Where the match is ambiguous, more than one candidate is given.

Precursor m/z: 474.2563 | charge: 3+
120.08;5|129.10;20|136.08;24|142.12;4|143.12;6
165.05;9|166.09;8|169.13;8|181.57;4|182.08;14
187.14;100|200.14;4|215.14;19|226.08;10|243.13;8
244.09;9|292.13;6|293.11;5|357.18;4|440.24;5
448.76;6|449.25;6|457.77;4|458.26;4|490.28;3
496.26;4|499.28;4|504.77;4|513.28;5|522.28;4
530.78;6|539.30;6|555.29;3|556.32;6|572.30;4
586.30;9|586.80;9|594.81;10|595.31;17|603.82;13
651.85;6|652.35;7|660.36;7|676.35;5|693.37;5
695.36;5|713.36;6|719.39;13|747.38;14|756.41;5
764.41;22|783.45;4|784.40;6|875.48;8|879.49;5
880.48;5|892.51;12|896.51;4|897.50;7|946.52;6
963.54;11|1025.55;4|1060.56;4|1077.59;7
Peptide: TLENAKARLNQY [0.99]
Formula: C61H101N19O20
Monoisotopic mass: 1419.7470 Da
Precursor error: +0.0 ppm
Share of listed intensity explained: 65%
Backbone bonds with an ion: 9 of 11
Taxon: Homo sapiens
Precursor neutral mass: 1419.747 Da
Annotation: 182.08 y1, 693.37 y5, 764.41 y6, 892.51 y7, 963.54 y8, 1077.59 y9, 539.30 y9(2+), 603.82 y10(2+), 660.36 y11(2+), 215.14 b2, 556.32 b10(2+), 292.13 y2-18, 293.11 y2-17, 676.35 y5-17, 747.38 y6-17, 875.48 y7-17, 946.52 y8-17, 1060.56 y9-17, 530.78 y9-17(2+), 594.81 y10-18(2+), 595.31 y10-17(2+), 651.85 y11-17(2+), 187.14 a2, 200.14 internal AK, 226.08 internal EN-18, 243.13 internal LE, 244.09 internal EN, 357.18 internal LEN, 136.08 Imm-Y, 652.35 y11-17(2+) iso1

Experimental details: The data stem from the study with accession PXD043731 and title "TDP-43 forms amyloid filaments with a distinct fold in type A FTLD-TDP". organism=Homo sapiens. The enzyme used for digestion was chymotrypsin. Tandem mass spectra were obtained on Orbitrap Eclipse by means of HCD fragmentation.